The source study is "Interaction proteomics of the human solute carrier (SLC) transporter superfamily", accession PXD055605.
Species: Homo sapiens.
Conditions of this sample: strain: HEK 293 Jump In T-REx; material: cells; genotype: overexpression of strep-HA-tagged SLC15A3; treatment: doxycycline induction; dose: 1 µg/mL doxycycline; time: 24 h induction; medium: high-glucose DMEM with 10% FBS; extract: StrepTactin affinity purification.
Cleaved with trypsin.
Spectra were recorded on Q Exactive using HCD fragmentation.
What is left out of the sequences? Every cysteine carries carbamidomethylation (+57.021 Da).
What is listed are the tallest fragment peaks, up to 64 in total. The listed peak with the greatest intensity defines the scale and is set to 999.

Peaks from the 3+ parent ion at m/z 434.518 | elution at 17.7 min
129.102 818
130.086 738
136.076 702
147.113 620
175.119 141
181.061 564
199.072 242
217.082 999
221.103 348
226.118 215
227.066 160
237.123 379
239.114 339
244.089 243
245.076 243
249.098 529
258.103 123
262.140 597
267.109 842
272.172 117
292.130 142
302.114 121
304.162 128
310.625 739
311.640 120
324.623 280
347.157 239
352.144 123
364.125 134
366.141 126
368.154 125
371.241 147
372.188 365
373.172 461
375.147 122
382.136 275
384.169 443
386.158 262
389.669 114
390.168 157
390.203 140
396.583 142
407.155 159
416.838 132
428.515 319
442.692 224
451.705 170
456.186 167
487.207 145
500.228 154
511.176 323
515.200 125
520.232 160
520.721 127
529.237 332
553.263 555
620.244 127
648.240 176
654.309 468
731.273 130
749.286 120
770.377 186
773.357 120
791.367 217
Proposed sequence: EDHENSQNNSK (0.80)
Interpreted peaks: 129.102 -> y1-H2O, 130.086 -> y1-NH3, 147.113 -> y1, 217.082 -> a2, 227.066 -> b2-H2O, 245.076 -> b2, 364.125 -> b3-H2O, 382.136 -> b3, 428.515 -> parent-H2O+++, 451.705 -> y8-H2O++, 511.176 -> b4, 520.232 -> y9-H2O++, 520.721 -> y9-NH3++, 529.237 -> y9++, 773.357 -> y7-H2O, 791.367 -> y7